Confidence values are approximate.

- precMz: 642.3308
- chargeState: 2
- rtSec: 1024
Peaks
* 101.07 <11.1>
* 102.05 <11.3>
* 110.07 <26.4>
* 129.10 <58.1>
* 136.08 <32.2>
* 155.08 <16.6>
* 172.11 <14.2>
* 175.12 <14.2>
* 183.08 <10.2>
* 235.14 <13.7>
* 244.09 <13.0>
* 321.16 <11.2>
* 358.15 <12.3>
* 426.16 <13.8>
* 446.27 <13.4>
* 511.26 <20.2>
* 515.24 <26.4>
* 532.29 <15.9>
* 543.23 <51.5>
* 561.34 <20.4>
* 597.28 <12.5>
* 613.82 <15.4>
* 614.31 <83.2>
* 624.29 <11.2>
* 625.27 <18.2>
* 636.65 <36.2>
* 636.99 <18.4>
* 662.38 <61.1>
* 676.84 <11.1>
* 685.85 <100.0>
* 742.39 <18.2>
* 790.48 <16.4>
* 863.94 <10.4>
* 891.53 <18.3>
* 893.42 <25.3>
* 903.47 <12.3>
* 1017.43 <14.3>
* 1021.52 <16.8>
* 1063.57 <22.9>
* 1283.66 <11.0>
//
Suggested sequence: GYGDTKTTITAR (prob. 0.99)
Modifications: none; Formula: C54H90N16O20; Calculated mass: 1282.6517 Da; Precursor error: -3.6 ppm; Bond coverage: 7 of 11; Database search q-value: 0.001; Organism: Akkermansia muciniphila; Cleavage: one end was not made by the enzyme; Order not shown by the fragments: G3-D4, T8-A11
Interpreted peaks: 662.38: y6; 136.08: immonium Y; 1063.57: y10; 561.34: y5; 891.53: y8; 790.48: y7; 532.29: y10(2+); 613.82: y11(2+); 175.12: y1; 446.27: y8(2+); 1283.66: precursor

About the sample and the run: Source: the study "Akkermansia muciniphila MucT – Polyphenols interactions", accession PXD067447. The analysed material came from Akkermansia muciniphila ATCC BAA-835. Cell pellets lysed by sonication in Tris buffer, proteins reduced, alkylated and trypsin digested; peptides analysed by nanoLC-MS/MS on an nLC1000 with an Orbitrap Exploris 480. Sample conditions: strain: MucT (ATCC BAA-835); material: cells; medium: basal medium; treatment: vehicle control; time: 12 h. Digest: trypsin. The instrument in this experiment was Orbitrap Exploris 480; ions were fragmented by HCD.